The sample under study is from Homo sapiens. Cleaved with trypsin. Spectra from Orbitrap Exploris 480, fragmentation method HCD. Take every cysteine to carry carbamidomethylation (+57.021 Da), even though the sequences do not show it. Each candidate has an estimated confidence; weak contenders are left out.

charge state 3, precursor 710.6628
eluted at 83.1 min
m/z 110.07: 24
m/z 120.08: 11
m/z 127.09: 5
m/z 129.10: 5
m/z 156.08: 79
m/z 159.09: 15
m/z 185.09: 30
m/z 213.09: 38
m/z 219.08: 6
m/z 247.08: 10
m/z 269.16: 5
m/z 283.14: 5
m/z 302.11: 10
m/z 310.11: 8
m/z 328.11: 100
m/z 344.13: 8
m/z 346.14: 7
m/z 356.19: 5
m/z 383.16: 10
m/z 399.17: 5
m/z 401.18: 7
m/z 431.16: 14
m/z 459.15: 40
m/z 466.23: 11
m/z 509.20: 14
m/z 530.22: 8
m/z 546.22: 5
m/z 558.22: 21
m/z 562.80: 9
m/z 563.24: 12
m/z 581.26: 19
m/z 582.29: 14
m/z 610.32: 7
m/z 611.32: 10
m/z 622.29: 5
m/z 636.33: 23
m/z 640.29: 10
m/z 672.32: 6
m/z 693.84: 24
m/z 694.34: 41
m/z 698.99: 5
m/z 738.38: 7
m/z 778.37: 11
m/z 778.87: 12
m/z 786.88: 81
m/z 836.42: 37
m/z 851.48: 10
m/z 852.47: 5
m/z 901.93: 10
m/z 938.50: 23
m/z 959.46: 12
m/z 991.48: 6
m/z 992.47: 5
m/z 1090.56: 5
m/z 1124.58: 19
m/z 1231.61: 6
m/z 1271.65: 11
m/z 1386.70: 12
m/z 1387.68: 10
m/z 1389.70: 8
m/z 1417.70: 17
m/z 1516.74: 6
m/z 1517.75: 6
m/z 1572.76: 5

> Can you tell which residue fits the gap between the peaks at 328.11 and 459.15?
The gap is 131.04, which matches methionine (M), residue mass 131.04.

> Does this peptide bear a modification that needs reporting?
Nope.

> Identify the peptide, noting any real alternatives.
DPDMVWDFWSLRPESLH
Match confidence: 0.99

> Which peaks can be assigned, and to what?
b3+ (328.11), y12++ (786.88), y1+ (156.08), b4+ (459.15), b2+ (213.09), y13++ (836.42), a2+ (185.09), Imm-H (110.07), y11++ (693.84), y10++ (636.33), y8+ (938.50), b5+ (558.22), y9+ (1124.58), Imm-W (159.09), y5+ (582.29), a4+ (431.16), y12-NH3++ iso1 (778.87), y11+ (1386.70), y15++ (959.46), y12-NH3++ (778.37), Imm-F (120.08), y10+ (1271.65), int WD (302.11), int DM (247.08), y14++ (901.93), y7+ (851.48), y9++ (562.80), int PDM (344.13), b3-H2O+ (310.11), a5+ (530.22), int VWD (401.18), int DMV (346.14), y6+ (738.38), y16+++ (672.32), int DM-CO (219.08), y12+ (1572.76), y3+ (356.19), y2+ (269.16)